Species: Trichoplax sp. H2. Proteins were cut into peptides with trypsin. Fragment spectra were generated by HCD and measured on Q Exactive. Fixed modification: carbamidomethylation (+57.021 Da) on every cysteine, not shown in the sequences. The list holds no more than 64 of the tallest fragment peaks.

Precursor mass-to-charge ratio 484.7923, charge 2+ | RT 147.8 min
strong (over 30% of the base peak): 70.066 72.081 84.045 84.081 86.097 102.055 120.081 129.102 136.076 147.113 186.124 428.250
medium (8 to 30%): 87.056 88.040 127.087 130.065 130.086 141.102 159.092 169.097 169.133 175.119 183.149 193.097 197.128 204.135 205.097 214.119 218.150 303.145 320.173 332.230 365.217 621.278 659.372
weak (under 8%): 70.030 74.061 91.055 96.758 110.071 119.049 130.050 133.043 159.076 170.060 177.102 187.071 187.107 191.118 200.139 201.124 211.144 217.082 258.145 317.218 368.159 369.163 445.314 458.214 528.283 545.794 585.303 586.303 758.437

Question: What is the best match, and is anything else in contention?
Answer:
* IPVENVIGK - confident, 99%

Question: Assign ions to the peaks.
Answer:
70.066	imm. P
72.081	imm. V
84.045	imm. E-H2O
84.081	imm. K-NH3
86.097	imm. L/I
87.056	imm. N
102.055	imm. E
129.102	y1-H2O
130.086	y1-NH3
147.113	y1
183.149	a2
186.124	y2-H2O
187.107	y2-NH3
204.135	y2
211.144	b2
317.218	y3
428.250	y8++
659.372	y6
758.437	y7

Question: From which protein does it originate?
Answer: Very long-chain specific acyl-CoA dehydrogenase, mitochondrial (TRIADDRAFT_23854, B3RUI6, Trichoplax adhaerens), residues 267 to 275; it is shared, with other genes numbering 3.

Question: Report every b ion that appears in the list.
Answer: b2.